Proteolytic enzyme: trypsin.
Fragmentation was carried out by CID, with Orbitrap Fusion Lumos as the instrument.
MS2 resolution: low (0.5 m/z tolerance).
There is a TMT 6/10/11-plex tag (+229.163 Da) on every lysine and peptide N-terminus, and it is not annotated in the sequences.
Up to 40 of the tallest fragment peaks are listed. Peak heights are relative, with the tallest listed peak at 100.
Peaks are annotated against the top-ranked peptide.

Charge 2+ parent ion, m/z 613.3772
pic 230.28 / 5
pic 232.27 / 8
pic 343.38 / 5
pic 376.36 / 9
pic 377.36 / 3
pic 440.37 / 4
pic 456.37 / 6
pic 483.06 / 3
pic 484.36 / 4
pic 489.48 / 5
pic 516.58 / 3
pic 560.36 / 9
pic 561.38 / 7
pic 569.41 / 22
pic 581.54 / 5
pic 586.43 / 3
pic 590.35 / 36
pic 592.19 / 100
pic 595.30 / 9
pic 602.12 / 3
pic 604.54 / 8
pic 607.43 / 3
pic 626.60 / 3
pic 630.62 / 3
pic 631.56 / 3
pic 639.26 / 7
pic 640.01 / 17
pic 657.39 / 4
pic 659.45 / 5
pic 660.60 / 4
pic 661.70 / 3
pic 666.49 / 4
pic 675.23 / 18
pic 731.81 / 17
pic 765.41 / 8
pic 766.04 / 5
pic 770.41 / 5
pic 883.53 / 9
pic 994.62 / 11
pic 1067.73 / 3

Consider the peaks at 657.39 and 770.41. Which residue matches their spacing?
Delta = 113.02; match: leucine or isoleucine (L/I) (residue mass 113.08).

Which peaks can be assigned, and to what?
232.27 y(2) | 560.36 y(5) | 657.39 y(6) | 770.41 y(7) | 883.53 y(8) | 343.38 b(1) | 456.37 b(2) | 569.41 b(3) | 666.49 b(4) | 994.62 b(7) | 639.26 y(6)-18 | 604.54 p-18^2

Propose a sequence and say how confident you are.
IILPVNDGR [0.99]